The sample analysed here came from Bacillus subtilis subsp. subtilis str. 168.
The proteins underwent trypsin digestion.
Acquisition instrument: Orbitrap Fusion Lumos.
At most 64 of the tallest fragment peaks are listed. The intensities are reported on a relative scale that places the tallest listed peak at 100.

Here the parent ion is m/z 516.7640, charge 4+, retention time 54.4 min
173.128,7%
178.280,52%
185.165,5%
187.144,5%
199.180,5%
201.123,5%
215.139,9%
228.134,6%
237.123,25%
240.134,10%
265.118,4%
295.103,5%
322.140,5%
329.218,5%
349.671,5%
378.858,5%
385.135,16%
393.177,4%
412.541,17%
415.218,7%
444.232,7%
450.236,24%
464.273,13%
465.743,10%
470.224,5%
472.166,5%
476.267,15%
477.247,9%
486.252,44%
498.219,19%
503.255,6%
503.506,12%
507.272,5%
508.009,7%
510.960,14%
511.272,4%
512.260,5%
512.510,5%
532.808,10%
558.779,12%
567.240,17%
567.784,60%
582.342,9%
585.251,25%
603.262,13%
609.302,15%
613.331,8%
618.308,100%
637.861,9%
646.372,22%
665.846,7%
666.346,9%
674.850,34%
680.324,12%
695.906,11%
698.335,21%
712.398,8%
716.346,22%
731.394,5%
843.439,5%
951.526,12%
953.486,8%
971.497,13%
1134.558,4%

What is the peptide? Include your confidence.
EGTDLSIITYGAMVHESLK
Chance of being right: 0.99

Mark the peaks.
173.13 (internal LS-CO) | 187.14 (internal IT-CO) | 201.12 (internal LS) | 215.14 (internal IT) | 237.12 (internal TY-CO) | 265.12 (internal TY) | 322.14 (internal TYG) | 329.22 (y3-H2O) | 378.86 (y10 3+) | 385.14 (b4-H2O) | 393.18 (internal TYGA) | 412.54 (y11 3+) | 450.24 (y12 3+) | 476.27 (y4) | 477.25 (y9-H2O 2+) | 486.25 (y9 2+) | 498.22 (b5-H2O) | 512.26 (prec-H2O 4+) | 512.51 (prec-NH3 4+) | 558.78 (y10-H2O 2+) | 567.78 (y10 2+) | 585.25 (b6-H2O) | 603.26 (b6) | 609.30 (y11-H2O 2+) | 613.33 (y5) | 618.31 (y11 2+) | 665.85 (y12-H2O 2+) | 666.35 (y12-H2O 2+ iso1) | 674.85 (y12 2+) | 698.34 (b7-H2O) | 712.40 (y6) | 716.35 (b7) | 731.39 (y13 2+) | 843.44 (y7) | 953.49 (y9-H2O) | 971.50 (y9) | 1134.56 (y10)

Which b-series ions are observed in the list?
b6 and b7.

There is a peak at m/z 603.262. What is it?
The peak at m/z 603.262 is the ion b6, which here means the first 6 residues (EGTDLS), charge 1+.

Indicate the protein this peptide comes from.
Pyruvate dehydrogenase E1 component subunit beta (pdhB, P21882), residues 201 to 219.